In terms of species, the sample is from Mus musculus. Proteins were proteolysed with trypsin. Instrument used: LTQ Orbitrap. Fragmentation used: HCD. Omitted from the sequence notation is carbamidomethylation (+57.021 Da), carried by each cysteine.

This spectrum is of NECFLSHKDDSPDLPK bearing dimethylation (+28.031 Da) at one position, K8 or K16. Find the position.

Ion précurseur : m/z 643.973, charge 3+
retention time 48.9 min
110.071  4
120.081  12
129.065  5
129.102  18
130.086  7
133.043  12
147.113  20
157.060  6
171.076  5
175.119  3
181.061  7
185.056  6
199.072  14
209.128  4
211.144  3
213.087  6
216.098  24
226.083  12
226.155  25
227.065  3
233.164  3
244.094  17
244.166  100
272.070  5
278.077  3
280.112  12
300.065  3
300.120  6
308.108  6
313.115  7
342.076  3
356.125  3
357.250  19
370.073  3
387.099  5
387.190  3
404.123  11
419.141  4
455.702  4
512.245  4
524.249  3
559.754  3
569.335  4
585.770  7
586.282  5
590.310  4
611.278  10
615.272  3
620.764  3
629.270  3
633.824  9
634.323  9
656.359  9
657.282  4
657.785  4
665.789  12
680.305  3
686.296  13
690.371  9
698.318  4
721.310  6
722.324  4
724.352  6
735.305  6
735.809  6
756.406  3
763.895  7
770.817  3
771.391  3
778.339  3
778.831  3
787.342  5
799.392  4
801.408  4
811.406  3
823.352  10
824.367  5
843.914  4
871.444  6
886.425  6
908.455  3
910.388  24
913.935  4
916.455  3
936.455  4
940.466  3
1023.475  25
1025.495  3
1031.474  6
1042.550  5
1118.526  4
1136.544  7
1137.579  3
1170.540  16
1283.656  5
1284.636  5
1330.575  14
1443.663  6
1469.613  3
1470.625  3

Localization to K8 is in line with y1 at 147.113, y2 at 244.166 and y3 at 357.250; localization to K16 is not. Result: site K8, NECFLSHK[Dimethyl]DDSPDLPK.

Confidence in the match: 0.90
Peak assignments: {"147.113": "y1", "244.166": "y2", "357.250": "y3", "569.335": "y5", "656.359": "y6", "771.391": "y7", "886.425": "y8", "1042.550": "y9", "590.310": "y10^2+", "633.824": "y11^2+", "690.371": "y12^2+", "763.895": "y13^2+", "843.914": "y14^2+", "244.094": "b2", "404.123": "b3", "787.342": "b13^2+", "129.102": "y1-H2O", "130.086": "y1-NH3", "226.155": "y2-H2O", "1025.495": "y9-NH3", "226.083": "b2-H2O", "227.065": "b2-NH3", "387.099": "b3-NH3", "629.270": "b10-NH3^2+", "721.310": "b12-NH3^2+", "778.339": "b13-H2O^2+", "778.831": "b13-NH3^2+", "216.098": "a2", "211.144": "int(LP)", "213.087": "int(PD)", "280.112": "int(CF-CO)", "300.120": "int(DSP)", "308.108": "int(CF)", "387.190": "int(K[Dimethyl]DD)", "524.249": "int(HK[Dimethyl]DD)", "110.071": "imm(H)", "120.081": "imm(F)", "133.043": "imm(C(cam))", "634.323": "y11^2+ M+1"}